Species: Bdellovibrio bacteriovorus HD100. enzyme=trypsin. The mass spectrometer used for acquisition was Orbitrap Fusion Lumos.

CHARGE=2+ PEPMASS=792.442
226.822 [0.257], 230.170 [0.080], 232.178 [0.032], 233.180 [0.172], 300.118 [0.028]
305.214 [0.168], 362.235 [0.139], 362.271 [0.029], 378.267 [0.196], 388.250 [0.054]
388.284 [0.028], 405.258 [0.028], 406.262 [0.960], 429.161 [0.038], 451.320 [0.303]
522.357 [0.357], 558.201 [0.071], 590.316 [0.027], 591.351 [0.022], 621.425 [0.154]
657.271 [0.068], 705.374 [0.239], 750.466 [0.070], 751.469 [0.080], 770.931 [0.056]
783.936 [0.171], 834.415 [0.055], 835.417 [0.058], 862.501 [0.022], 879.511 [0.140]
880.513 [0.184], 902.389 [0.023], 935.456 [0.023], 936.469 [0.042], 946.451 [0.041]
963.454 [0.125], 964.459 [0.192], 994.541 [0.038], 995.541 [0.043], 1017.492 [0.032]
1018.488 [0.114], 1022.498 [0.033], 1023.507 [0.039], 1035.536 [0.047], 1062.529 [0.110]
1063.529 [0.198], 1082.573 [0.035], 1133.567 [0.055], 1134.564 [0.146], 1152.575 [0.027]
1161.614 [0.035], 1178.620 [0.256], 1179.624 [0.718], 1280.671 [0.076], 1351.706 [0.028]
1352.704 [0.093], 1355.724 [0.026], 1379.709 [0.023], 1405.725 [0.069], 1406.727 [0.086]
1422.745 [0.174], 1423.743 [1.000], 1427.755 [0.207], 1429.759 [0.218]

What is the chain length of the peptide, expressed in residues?
9 residues.

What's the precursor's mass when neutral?
(m/z − 1.00728) × 2 = 1582.869 Da.

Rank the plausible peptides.
[TMTpro]-TPSDEEVAK[TMTpro]
ID confidence: 99%

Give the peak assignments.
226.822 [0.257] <n/a>, 230.170 [0.080] <n/a>, 232.178 [0.032] <n/a>, 233.180 [0.172] <n/a>, 300.118 [0.028] <internal-PSD>
305.214 [0.168] <tag ion>, 362.235 [0.139] <n/a>, 362.271 [0.029] <n/a>, 378.267 [0.196] <a1>, 388.250 [0.054] <n/a>
388.284 [0.028] <n/a>, 405.258 [0.028] <n/a>, 406.262 [0.960] <b1>, 429.161 [0.038] <internal-PSDE>, 451.320 [0.303] <y1>
522.357 [0.357] <y2>, 558.201 [0.071] <internal-PSDEE>, 590.316 [0.027] <n/a>, 591.351 [0.022] <n/a>, 621.425 [0.154] <y3>
657.271 [0.068] <internal-PSDEEV>, 705.374 [0.239] <b4>, 750.466 [0.070] <y4>, 751.469 [0.080] <n/a>, 770.931 [0.056] <n/a>
783.936 [0.171] <prec-NH3++>, 834.415 [0.055] <b5>, 835.417 [0.058] <b5 M+1>, 862.501 [0.022] <n/a>, 879.511 [0.140] <y5>
880.513 [0.184] <n/a>, 902.389 [0.023] <n/a>, 935.456 [0.023] <n/a>, 936.469 [0.042] <n/a>, 946.451 [0.041] <n/a>
963.454 [0.125] <b6>, 964.459 [0.192] <n/a>, 994.541 [0.038] <y6>, 995.541 [0.043] <y6 M+1>, 1017.492 [0.032] <n/a>
1018.488 [0.114] <n/a>, 1022.498 [0.033] <n/a>, 1023.507 [0.039] <n/a>, 1035.536 [0.047] <n/a>, 1062.529 [0.110] <b7>
1063.529 [0.198] <n/a>, 1082.573 [0.035] <n/a>, 1133.567 [0.055] <b8>, 1134.564 [0.146] <n/a>, 1152.575 [0.027] <n/a>
1161.614 [0.035] <n/a>, 1178.620 [0.256] <y8>, 1179.624 [0.718] <n/a>, 1280.671 [0.076] <n/a>, 1351.706 [0.028] <n/a>
1352.704 [0.093] <n/a>, 1355.724 [0.026] <n/a>, 1379.709 [0.023] <n/a>, 1405.725 [0.069] <n/a>, 1406.727 [0.086] <n/a>
1422.745 [0.174] <n/a>, 1423.743 [1.000] <n/a>, 1427.755 [0.207] <n/a>, 1429.759 [0.218] <n/a>